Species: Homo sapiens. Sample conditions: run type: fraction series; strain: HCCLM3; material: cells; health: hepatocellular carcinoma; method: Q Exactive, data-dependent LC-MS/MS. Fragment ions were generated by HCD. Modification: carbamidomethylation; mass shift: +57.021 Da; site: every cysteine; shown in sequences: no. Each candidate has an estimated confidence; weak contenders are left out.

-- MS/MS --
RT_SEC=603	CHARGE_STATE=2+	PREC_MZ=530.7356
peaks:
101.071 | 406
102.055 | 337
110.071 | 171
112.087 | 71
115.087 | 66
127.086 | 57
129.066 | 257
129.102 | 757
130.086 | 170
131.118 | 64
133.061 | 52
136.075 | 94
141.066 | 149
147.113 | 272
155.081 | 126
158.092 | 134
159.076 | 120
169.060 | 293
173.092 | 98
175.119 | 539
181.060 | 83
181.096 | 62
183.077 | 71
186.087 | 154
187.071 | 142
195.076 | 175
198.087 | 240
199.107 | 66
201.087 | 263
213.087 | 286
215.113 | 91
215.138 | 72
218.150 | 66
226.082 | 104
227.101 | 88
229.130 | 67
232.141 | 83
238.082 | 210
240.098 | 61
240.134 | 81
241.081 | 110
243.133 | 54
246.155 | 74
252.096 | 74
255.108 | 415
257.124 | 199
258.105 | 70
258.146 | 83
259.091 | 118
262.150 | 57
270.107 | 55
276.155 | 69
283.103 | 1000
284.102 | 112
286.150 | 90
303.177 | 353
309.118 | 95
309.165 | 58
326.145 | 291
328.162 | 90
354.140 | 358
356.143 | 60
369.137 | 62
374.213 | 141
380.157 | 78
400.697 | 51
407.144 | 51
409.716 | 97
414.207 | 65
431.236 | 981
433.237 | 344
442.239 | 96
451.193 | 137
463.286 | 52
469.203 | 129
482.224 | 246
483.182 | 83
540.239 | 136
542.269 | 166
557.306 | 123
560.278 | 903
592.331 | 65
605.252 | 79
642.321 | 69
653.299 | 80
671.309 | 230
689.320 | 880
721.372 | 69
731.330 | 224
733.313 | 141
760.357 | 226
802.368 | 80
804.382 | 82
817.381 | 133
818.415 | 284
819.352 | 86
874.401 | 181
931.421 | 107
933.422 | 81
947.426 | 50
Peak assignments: 101.071 (GA-CO internal) | 102.055 (a1) | 112.087 (Imm-R-NH3) | 129.066 (GA internal) | 158.092 (y1-NH3) | 159.076 (a2) | 169.060 (b2-H2O) | 173.092 (AE-CO internal) | 175.119 (y1) | 183.077 (AE-H2O internal) | 186.087 (GGA internal) | 187.071 (b2) | 201.087 (AE internal) | 226.082 (b3-H2O) | 229.130 (y2-NH3) | 241.081 (EE-H2O internal) | 246.155 (y2) | 257.124 (GAGA internal) | 259.091 (EE internal) | 283.103 (b4-H2O) | 286.150 (y3-NH3) | 303.177 (y3) | 354.140 (b5-H2O) | 374.213 (y4) | 414.207 (y5-NH3) | 431.236 (y5) | 483.182 (b6-H2O) | 542.269 (y6-H2O) | 560.278 (y6) | 671.309 (y7-H2O) | 689.320 (y7) | 760.357 (y8) | 817.381 (y9) | 874.401 (y10) | 931.421 (y11)
Peptide: EGGGAEEGAGAR (near certain, 99%)
PTMs: none
Formula: C40H65N15O19
Error: -1.4 ppm
Matched intensity: 53%
Backbone bonds with an ion: 11 of 11
Protein match: Cleavage and polyadenylation specificity factor subunit 1 (CPSF1, Q10570)
Protein positions: 914-925
Stretches of unproven order: none